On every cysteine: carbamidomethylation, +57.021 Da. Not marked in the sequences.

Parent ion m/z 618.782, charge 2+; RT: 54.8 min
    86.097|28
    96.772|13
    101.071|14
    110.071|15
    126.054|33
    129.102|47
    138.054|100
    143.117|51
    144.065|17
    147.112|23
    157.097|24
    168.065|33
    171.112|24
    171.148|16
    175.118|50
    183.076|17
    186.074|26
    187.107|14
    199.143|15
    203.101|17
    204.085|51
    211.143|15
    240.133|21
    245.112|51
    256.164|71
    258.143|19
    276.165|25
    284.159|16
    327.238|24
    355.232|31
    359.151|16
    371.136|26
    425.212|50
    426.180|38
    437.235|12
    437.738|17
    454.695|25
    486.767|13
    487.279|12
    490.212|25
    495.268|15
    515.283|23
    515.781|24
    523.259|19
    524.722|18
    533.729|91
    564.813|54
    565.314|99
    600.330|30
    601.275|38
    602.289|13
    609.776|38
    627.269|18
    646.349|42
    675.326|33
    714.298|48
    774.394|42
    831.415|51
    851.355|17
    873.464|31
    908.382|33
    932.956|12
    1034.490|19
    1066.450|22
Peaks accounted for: 175.118 [y1] | 425.212 [y3] | 627.269 [y5] | 714.298 [y6] | 851.355 [y7] | 426.180 [y7²⁺] | 908.382 [y8] | 454.695 [y8²⁺] | 490.212 [y9²⁺] | 1066.450 [y10] | 533.729 [y10²⁺] | 171.112 [b2] | 258.143 [b3] | 523.259 [b6] | 524.722 [y10-H2O²⁺] | 240.133 [b3-H2O] | 143.117 [a2] | 495.268 [a6] | 609.776 [prec-H2O²⁺] | 86.097 [imm. L/I] | 110.071 [imm. H]
Best candidate: GISAGHSSN[Deamidated]SYR, probability 98%
PTMs: deamidation on N9 | Chemical formula: C50H77N17O20 | Matched intensity: 34% | Measured neutral mass: 1235.549 Da

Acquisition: Digestion enzyme: trypsin. Setup: Q Exactive, HCD.